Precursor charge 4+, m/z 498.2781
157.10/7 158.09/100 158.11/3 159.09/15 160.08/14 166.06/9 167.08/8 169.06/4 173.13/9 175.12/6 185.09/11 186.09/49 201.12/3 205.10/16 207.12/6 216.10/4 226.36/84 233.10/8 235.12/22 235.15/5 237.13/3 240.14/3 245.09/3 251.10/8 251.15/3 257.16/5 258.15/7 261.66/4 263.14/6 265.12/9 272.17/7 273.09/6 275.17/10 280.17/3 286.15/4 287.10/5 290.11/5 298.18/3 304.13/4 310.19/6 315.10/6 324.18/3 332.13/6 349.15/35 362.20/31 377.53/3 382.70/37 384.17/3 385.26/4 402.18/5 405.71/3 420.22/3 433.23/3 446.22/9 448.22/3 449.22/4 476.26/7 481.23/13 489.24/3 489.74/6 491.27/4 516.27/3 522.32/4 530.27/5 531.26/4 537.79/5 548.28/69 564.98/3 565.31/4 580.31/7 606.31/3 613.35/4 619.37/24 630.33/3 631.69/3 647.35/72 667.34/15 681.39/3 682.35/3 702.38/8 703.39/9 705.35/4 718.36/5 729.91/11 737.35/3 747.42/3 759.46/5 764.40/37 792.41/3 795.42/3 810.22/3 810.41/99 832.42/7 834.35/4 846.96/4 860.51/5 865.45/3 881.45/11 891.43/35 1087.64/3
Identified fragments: 175.12 is y1 +R, 272.17 is y2 +P, 385.26 is y3 +L, 522.32 is y4 +H, 261.66 is y4++, 619.37 is y5 +P, 310.19 is y5++, 747.42 is y6 +Q, 860.51 is y7 +L, 1087.64 is y9 +QV, 681.39 is y11++ +HH, 729.91 is y12++ +P, 846.96 is y14++ +PH, 564.98 is y14+++, 631.69 is y16+++ +SL, 185.09 is b2 +PS, 298.18 is b3 +L, 516.27 is b9++, 377.53 is b10+++ +V, 158.09 is y1-NH3, 167.08 is b2-H2O, 280.17 is b3-H2O, 157.10 is a2, 565.31 is y14+++ iso1
Proposed peptides: {"PSLPHPHHQVLQPHLPR": 0.99}
Elemental formula: C91H140N30O21
Error: +1.2 ppm
Organism: Homo sapiens
Specificity: one end was not made by the enzyme
Residues whose order the peaks leave open: P4-H5

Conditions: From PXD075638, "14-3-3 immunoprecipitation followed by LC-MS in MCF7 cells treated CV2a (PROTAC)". The sample derives from Homo sapiens. Recorded for this sample: strain: MCF7; material: cells; extract: pan-14-3-3 immunoprecipitation. Protease used: trypsin. Acquisition details: instrument Orbitrap Exploris 480, fragmentation HCD.